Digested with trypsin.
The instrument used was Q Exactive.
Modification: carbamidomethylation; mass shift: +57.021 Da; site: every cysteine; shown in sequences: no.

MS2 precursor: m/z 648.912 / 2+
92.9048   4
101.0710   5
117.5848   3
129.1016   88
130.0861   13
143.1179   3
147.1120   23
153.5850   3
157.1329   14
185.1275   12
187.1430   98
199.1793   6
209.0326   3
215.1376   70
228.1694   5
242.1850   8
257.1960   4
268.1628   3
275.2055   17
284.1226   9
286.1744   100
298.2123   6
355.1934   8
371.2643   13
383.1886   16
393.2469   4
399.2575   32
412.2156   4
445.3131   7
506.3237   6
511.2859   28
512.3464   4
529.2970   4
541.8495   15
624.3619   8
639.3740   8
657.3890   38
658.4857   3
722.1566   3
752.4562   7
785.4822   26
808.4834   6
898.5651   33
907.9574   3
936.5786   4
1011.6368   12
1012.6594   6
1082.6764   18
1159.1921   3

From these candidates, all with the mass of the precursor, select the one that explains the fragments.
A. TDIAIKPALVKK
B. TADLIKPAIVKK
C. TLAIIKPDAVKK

It is C, TLAIIKPDAVKK. b and y ions matched to peaks: 2 for A, 2 for B and 14 for C.

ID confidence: 0.99
Peak identities:
  286.1744 b(3)
  187.1430 a(2)
  129.1016 y(1)-18
  215.1376 b(2)
  657.3890 y(6)
  898.5651 y(8)
  399.2575 b(4)
  511.2859 internal PDAVK
  785.4822 y(7)
  147.1120 y(1)
  1082.6764 y(10)
  275.2055 y(2)
  383.1886 internal PDAV
  541.8495 y(10)^2+
  157.1329 internal LA-28
  130.0861 y(1)-17
  371.2643 a(4)
  185.1275 internal LA
  284.1226 internal PDA
  242.1850 internal IK
  639.3740 y(6)-18
  445.3131 y(4)
  506.3237 y(9)^2+
  298.2123 internal LAI
  228.1694 internal VK
  412.2156 internal KPDA
  393.2469 y(7)^2+
  512.3464 b(5)
  257.1960 y(2)-18
  268.1628 b(3)-18